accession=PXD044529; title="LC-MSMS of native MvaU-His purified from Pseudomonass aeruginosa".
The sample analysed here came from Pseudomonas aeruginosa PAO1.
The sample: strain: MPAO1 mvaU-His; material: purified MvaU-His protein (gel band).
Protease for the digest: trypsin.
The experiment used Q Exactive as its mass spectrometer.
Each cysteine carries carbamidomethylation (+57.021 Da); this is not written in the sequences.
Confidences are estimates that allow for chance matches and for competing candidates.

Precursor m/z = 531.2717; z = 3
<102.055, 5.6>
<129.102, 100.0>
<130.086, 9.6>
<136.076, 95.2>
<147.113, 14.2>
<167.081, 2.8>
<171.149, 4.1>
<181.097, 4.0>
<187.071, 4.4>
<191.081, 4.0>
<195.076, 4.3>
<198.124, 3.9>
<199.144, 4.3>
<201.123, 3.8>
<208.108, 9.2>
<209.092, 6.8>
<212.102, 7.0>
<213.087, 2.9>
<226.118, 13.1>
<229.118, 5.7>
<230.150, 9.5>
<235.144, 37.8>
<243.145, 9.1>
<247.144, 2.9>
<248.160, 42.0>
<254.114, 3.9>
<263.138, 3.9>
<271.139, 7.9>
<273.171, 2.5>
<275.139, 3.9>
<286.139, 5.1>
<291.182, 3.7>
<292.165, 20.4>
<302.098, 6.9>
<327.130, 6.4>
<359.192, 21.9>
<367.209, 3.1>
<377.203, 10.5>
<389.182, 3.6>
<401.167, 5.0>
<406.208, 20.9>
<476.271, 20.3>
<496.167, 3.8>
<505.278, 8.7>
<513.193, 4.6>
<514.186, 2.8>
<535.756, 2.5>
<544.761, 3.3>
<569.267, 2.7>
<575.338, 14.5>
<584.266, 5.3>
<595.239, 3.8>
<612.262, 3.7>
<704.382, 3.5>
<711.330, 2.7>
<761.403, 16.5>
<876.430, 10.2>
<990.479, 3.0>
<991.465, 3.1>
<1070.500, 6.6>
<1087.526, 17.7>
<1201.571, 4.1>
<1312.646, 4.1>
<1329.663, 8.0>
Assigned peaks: {"102.055": "imm(E)", "129.102": "y1-H2O", "130.086": "y1-NH3", "136.076": "imm(Y)", "147.113": "y1", "171.149": "int VV-CO", "187.071": "int GE", "199.144": "int VV", "201.123": "int EV-CO", "212.102": "int NP", "229.118": "int EV", "230.150": "y2-H2O", "235.144": "a2", "243.145": "int KN", "248.160": "y2", "263.138": "b2", "286.139": "int GEV", "292.165": "int YK", "302.098": "int N(+0.98)GE", "327.130": "int PNN(+0.98)", "359.192": "y3-H2O", "377.203": "y3", "401.167": "int N(+0.98)GEV", "406.208": "int YKN", "476.271": "y4", "505.278": "b4", "513.193": "int PNN(+0.98)GE", "535.756": "y10-NH3 2+", "575.338": "y5", "612.262": "int PNN(+0.98)GEV", "704.382": "y6", "761.403": "y7", "876.430": "y8", "990.479": "y9", "1070.500": "y10-NH3", "1087.526": "y10", "1201.571": "y11", "1312.646": "y12-NH3", "1329.663": "y12"}
Leading candidate: VYKNPNN(+0.98)GEVVETK, 0.99
Molecular formula: C69H110N18O25
Cleavages seen: 12 of 13
Protein match: MvaT DNA-binding domain-containing protein (PA2667, Q9I0H1)
Protein's organism: Pseudomonas aeruginosa